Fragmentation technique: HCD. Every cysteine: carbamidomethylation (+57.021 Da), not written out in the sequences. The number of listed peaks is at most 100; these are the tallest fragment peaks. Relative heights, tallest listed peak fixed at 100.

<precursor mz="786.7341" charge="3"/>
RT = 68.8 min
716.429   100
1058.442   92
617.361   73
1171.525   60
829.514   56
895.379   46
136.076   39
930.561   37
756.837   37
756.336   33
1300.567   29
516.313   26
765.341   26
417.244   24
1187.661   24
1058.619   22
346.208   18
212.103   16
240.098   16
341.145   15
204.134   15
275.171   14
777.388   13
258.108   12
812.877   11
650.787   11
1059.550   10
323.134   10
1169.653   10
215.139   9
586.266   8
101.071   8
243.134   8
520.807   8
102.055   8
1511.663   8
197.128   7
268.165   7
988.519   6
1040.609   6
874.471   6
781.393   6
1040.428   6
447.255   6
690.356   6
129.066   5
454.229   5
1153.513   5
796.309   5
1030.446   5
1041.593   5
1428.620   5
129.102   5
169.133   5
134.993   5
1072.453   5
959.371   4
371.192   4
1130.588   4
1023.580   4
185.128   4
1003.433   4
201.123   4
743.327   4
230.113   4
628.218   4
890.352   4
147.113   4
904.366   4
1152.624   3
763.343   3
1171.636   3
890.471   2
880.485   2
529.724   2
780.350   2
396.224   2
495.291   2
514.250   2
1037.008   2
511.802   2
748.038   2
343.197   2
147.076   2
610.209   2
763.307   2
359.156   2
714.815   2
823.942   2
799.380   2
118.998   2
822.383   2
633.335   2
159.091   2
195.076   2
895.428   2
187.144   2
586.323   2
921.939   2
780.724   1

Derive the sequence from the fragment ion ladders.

A precursor at m/z 786.7341 with charge 3+ means a neutral mass of 2357.180 Da.

y series, C-terminal residue first, counted from water plus a proton (19.018):
y1 147.113: +128.095 = K
y2 204.134: +57.021 = G
y3 275.171: +71.037 = A
y4 346.208: +71.037 = A
y5 417.244: +71.036 = A
y6 516.313: +99.069 = V
y7 617.361: +101.048 = T
y8 716.429: +99.068 = V
y9 829.514: +113.085 = L/I
y10 930.561: +101.047 = T
y11 1058.619: +128.058 = Q
y12 1187.661: +129.042 = E
What is left from the last y ion to MH+: 1170.53 = residues not identified by this step

Start at 1.007 (a proton) and follow the b series from the N-terminus:
b2 197.128: +196.121 = possibly P + V (order not shown)
b3 268.165: +71.037 = A
b ion 780.350: +512.185 = residues not identified by this step
b ion 895.379: +115.029 = D
b ion 1058.442: +163.063 = Y
b ion 1171.525: +113.083 = L/I
b ion 1300.567: +129.042 = E
b ion 1428.620: +128.053 = Q

Putting the steps together: [196.121]A[512.185]DYLEQTLVTVAAAGK. This is not a full sequence. Any L could be I.

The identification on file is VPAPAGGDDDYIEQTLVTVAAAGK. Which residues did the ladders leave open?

196.121: VP, 196.121 by calculation
512.185: PAGGDD, 512.187 by calculation
Its calculated mass is 2357.175 Da, and the precursor gives 2357.180.

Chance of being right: 0.95
Labelled peaks: 716.429 = y8 | 1058.442 = b11 | 617.361 = y7 | 1171.525 = b12 | 829.514 = y9 | 895.379 = b10 | 136.076 = immonium Y | 930.561 = y10 | 1300.567 = b13 | 516.313 = y6 | 417.244 = y5 | 1187.661 = y12 | 1058.619 = y11 | 346.208 = y4 | 212.103 = internal-QT-H2O | 240.098 = internal-EQ-H2O | 341.145 = internal-EQT-H2O | 204.134 = y2 | 275.171 = y3 | 258.108 = internal-EQ | 1169.653 = y12-H2O | 215.139 = internal-TL | 101.071 = immonium Q | 243.134 = internal-IE | 520.807 = y11-H2O(2+) | 102.055 = immonium E | 1511.663 = b15-H2O | 197.128 = b2 | 268.165 = b3 | 1040.609 = y11-H2O | 1040.428 = b11-H2O | 129.066 = internal-AG | 1153.513 = b12-H2O | 1030.446 = a11 | 1041.593 = y11-NH3 | 1428.620 = b14 | 129.102 = y1-H2O | 169.133 = a2 | 371.192 = internal-IEQ | 201.123 = internal-VT | 230.113 = internal-QT | 147.113 = y1 | 780.350 = b9 | 1037.008 = y21-H2O(2+) | 343.197 = internal-QTL | 359.156 = internal-EQT | 187.144 = internal-TL-CO | 780.724 = prec-H2O(3+)